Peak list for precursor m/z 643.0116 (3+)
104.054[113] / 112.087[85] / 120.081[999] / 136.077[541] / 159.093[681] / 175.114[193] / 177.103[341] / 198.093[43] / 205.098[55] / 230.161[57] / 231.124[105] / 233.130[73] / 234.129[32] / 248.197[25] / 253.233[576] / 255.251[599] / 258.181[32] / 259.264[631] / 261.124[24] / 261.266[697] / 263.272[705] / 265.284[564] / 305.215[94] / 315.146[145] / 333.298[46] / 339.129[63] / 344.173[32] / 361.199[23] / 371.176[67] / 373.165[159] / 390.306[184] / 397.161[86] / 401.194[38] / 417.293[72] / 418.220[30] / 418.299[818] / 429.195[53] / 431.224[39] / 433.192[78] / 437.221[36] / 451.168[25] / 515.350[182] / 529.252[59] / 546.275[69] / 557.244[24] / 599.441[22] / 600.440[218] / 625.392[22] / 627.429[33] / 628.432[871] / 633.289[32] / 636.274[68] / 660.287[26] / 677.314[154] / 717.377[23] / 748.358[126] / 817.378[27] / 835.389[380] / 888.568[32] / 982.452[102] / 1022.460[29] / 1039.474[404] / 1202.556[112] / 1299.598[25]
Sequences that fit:
#1 [TMTpro]-LPLPYGFSAMQGWR: 99%
Modifications: a TMTpro tag on the N-terminus
Precursor error: -0.9 ppm
Bond coverage: 12 of 13
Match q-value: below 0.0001
Source protein: Protein phosphatase 1G (Ppm1g, A0A8C2ME51)
Residues: 23-36
Neutral mass: 1926.013 Da
Order not fixed by the main ion series: W13-R14
Fragment matches: 104.054 imm. M; 112.087 imm. R-NH3; 120.081 imm. F; 136.077 imm. Y; 159.093 imm. W; 177.103 GF-CO internal; 205.098 GF internal; 233.130 PY-CO internal; 261.124 PY internal; 305.215 whole tag; 344.173 y2-NH3; 361.199 y2; 390.306 a1; 401.194 y3-NH3; 418.220 y3; 418.299 b1; 515.350 b2; 529.252 y4-NH3; 546.275 y4; 600.440 a3; 628.432 b3; 660.287 y5-NH3; 677.314 y5; 748.358 y6; 817.378 y7-H2O; 835.389 y7; 888.568 b5; 982.452 y8; 1022.460 y9-NH3; 1039.474 y9; 1202.556 y10; 1299.598 y11

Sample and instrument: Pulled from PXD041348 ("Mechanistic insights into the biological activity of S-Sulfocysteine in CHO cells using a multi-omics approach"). The sample analysed here came from Cricetulus griseus. Digest: trypsin. MS instrument: timsTOF Pro.